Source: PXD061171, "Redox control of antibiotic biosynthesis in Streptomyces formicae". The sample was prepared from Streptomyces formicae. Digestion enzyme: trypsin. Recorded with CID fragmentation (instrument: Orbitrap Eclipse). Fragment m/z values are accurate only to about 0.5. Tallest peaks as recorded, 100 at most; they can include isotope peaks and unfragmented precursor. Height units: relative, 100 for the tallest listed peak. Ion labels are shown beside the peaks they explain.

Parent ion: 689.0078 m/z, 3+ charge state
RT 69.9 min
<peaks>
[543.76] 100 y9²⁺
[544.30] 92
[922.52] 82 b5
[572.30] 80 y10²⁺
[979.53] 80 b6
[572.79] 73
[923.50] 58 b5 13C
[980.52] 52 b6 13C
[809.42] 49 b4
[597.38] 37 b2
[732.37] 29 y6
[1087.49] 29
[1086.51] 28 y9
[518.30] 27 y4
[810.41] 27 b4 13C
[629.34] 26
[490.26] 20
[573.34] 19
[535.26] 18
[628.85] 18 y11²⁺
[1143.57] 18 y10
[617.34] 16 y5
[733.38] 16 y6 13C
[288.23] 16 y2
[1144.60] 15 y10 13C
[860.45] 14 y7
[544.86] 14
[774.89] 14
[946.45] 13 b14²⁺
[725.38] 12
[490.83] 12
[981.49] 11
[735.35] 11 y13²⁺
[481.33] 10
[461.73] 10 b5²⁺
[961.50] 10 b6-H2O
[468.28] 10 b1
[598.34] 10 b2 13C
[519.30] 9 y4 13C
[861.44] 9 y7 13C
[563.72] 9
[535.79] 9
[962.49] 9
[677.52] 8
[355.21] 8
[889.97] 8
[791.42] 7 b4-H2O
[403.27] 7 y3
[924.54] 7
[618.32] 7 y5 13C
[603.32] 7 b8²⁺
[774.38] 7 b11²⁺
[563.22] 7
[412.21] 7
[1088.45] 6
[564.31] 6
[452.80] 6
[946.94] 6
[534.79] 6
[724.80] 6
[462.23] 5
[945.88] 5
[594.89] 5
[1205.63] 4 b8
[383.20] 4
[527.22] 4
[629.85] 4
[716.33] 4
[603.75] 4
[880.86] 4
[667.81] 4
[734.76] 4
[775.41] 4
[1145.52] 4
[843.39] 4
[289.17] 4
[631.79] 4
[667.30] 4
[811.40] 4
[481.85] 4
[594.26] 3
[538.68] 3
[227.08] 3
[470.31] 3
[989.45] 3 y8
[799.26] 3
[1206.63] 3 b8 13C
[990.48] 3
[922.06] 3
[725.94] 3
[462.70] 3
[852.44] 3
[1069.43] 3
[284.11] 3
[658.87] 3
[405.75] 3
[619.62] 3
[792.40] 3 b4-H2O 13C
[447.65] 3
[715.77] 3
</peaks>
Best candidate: [TMTpro]-YEPDLGPEQDVDDLR (0.99)
PTMs: a TMTpro tag on the N-terminus
Monoisotopic mass: 2063.9972 Da
Matched intensity: 60%
Bond coverage: 13 of 14
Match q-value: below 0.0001
Species: Streptomyces formicae
Observed mass: 2064.002 Da
Stretches of unproven order: P3-D4